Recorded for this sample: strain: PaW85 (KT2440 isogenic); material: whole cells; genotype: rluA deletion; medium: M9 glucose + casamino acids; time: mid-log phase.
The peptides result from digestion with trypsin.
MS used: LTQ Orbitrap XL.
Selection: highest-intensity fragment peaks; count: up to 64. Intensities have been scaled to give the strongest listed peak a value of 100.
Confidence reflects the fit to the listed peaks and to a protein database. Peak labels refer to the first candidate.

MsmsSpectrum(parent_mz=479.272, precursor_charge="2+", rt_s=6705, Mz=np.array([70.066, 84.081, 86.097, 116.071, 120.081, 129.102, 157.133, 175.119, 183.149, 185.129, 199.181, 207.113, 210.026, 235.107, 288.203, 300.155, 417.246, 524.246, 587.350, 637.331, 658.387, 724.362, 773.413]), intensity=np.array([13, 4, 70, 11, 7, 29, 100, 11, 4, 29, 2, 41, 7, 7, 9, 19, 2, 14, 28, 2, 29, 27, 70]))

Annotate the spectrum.
86.097 imm. L/I; 157.133 a(2); 175.119 y(1); 185.129 b(2); 288.203 y(2); 300.155 b(3); 417.246 y(3); 587.350 y(5); 658.387 y(6); 773.413 y(7)

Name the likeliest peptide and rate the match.
ALDAGIELR
Confidence: very high, 99%

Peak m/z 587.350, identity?
Ion y(5) is the peak at m/z 587.350: the last 5 residues (GIELR), charge 1+.

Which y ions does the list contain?
y1, y2, y3, y5, y6 and y7.

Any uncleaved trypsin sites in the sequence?
Count: 0.

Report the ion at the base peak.
Ion: a(2). m/z: 157.133. Corresponds to the first 2 residues (AL), charge 1+, minus CO.